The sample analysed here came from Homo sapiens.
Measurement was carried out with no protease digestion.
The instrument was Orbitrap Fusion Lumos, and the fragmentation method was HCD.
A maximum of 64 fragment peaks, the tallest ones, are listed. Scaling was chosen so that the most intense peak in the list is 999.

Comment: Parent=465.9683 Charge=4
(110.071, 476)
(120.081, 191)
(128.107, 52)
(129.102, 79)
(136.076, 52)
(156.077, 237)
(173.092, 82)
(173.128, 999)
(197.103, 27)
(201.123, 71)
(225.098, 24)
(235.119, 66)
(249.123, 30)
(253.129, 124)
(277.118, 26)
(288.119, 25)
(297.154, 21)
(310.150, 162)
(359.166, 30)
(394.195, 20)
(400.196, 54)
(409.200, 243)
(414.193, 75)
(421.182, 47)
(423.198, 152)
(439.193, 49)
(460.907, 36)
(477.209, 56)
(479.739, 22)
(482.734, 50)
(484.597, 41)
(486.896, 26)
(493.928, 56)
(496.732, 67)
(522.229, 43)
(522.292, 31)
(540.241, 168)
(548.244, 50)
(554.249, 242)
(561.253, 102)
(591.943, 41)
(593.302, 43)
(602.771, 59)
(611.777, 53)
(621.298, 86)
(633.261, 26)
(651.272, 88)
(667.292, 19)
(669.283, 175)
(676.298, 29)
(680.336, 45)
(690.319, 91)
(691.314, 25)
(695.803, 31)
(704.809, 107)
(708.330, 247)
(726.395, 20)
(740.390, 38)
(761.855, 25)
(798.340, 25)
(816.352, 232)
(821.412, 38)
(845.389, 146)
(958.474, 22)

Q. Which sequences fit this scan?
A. SLSDRYVSHFETEGPH
Assignment confidence: almost certain, 99%
Next best: none close

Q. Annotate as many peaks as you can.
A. imm. H = 110.071, imm. F = 120.081, imm. Y = 136.076, y1 = 156.077, a2 = 173.128, int SH-CO = 197.103, b2 = 201.123, int SH = 225.098, y2-H2O = 235.119, int FE-CO = 249.123, y2 = 253.129, int FE = 277.118, int TEG = 288.119, y3 = 310.150, int SDR = 359.166, y4-H2O = 421.182, y4 = 439.193, y8 2+ = 477.209, y12 3+ = 486.896, y5-H2O = 522.229, y5 = 540.241, y14 3+ = 554.249, y10-H2O 2+ = 561.253, y15 3+ = 591.943, y6-H2O = 651.272, y6 = 669.283, y7-H2O = 798.340, y7 = 816.352, b7 = 821.412

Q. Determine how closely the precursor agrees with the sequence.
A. The theoretical value, m/z 465.9682, yields a relative error of +0.1 ppm.